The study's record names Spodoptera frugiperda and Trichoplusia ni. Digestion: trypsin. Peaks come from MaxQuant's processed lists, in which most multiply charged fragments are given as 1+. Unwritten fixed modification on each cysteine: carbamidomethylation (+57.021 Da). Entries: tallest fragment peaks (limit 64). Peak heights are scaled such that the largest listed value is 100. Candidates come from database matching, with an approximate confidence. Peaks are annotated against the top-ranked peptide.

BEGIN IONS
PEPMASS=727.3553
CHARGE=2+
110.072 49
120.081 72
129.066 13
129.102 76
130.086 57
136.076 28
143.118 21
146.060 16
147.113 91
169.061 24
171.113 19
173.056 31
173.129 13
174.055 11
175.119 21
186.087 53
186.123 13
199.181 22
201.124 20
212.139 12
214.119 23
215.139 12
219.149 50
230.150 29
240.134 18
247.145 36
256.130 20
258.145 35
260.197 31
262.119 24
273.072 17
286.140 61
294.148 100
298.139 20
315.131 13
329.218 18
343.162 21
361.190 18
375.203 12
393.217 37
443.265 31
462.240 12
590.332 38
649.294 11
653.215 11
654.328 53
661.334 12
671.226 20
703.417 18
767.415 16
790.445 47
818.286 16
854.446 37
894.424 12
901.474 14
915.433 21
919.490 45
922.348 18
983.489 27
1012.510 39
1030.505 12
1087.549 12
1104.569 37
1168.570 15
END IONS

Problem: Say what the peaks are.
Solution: y1 +K 147.11 | y2 +M[Oxidation] 294.15 | y3 +V 393.22 | y5 +FN 654.33 | y6 +L 767.42 | y7 +S 854.45 | y8 +E 983.49 | y10 +GQ 1168.57 | b2 +DG 173.06 | b3 +L 286.14 | b4 +G 343.16 | y1-H2O 129.10 | y1-NH3 130.09 | y2-CH4SO 230.15 | y3-CH4SO 329.22 | y4-CH4SO 443.27 | y5-CH4SO 590.33 | y6-CH4SO 703.42 | y7-CH4SO 790.45 | y8-CH4SO 919.49 | y10-CH4SO 1104.57 | a3 258.15 | int GQE 315.13 | int FNV 361.19 | int LFN 375.20 | immonium F 120.08

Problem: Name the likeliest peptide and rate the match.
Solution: DGLGQESLFNVM[Oxidation]K 99%